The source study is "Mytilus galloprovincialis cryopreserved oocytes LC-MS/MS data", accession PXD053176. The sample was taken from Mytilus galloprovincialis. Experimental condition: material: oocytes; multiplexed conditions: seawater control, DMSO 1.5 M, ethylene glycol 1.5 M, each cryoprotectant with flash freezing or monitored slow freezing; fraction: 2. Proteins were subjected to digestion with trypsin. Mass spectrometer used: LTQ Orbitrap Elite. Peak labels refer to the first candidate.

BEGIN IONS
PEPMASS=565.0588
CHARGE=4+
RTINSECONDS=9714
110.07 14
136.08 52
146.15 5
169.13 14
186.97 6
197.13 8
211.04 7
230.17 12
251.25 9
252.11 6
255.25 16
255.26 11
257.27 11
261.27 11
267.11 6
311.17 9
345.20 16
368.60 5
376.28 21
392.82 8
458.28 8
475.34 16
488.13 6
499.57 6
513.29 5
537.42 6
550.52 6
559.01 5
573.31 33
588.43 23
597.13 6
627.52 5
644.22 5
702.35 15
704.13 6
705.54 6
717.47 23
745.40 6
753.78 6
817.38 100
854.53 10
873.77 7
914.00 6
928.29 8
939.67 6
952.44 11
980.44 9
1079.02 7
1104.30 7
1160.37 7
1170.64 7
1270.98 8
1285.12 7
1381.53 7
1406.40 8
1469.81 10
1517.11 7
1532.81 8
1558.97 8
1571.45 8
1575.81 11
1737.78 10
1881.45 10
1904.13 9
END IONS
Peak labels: 110.07 H immonium, 136.08 Y immonium, 169.13 int(PV-CO), 197.13 int(PV), 230.17 whole tag, 252.11 int(NH), 267.11 int(HE), 311.17 int(PVN), 345.20 b1, 376.28 y1, 458.28 b2, 475.34 y2, 573.31 b3, 588.43 y3, 702.35 b4, 717.47 y4, 817.38 b5, 854.53 y5, 952.44 a6, 980.44 b6
Possible identities:
- (+229.16)-DIDEDYLPVNHELVK(+229.16): high
Mods: a TMT 6/10/11-plex tag on the N-terminus and a TMT 6/10/11-plex tag on K15
Chemical formula: C96[13C]8H163N21[15N]2O32
Monoisotopic mass: 2256.2044 Da
Error: +0.8 ppm
Matched intensity: 55%
Cleavages seen: 11 of 14
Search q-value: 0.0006
Order not shown by the fragments: L7-N10